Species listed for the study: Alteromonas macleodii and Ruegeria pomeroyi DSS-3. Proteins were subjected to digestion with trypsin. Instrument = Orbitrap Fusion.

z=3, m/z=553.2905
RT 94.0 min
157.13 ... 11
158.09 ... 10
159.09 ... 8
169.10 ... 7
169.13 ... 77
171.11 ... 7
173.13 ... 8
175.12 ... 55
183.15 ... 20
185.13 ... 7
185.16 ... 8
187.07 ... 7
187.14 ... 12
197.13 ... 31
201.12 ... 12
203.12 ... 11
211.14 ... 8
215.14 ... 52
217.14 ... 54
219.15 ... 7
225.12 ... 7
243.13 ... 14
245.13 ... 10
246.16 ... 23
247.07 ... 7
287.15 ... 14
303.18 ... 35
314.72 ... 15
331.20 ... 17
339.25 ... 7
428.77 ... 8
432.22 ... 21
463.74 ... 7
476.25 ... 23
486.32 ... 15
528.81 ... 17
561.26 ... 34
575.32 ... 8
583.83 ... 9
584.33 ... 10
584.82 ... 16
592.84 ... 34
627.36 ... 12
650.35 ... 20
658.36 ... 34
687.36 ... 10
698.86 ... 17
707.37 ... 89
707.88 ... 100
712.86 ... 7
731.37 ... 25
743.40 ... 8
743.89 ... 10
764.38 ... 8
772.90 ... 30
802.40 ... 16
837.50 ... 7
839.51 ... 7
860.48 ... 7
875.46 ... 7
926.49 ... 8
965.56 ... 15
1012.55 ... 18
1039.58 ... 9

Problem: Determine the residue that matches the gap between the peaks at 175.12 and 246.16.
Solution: Observed difference: 71.04. Matching residue: alanine (A). Residue mass: 71.04.

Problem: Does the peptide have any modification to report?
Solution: No, there is none to report.

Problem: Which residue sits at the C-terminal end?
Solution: Residue: arginine (R).

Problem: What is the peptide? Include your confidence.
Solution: LMNDQAEIDRILAR (fairly confident)

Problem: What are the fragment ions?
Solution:
ion	m/z
y1-NH3	158.09
y1	175.12
a2	217.14
b2	245.13
y2	246.16
y5++	314.72
y7++	428.77
y9++	528.81
y10-H2O++	583.83
y10-NH3++	584.33
y10++	592.84
y11++	650.35
y12-NH3++	698.86
y12++	707.37
y12++ isotope	707.88
y13-NH3++	764.38
y13++	772.90
y7-NH3	839.51

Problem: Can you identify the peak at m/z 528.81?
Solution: The peak at m/z 528.81 is assigned to y9++, which represents the last 9 residues (AEIDRILAR), charge 2+.

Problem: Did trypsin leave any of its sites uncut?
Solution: Total missed: 1 (after R10).

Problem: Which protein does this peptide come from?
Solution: Tryptophan--tRNA ligase (trpS, Q5LWF0, Ruegeria pomeroyi), residues 301 to 314.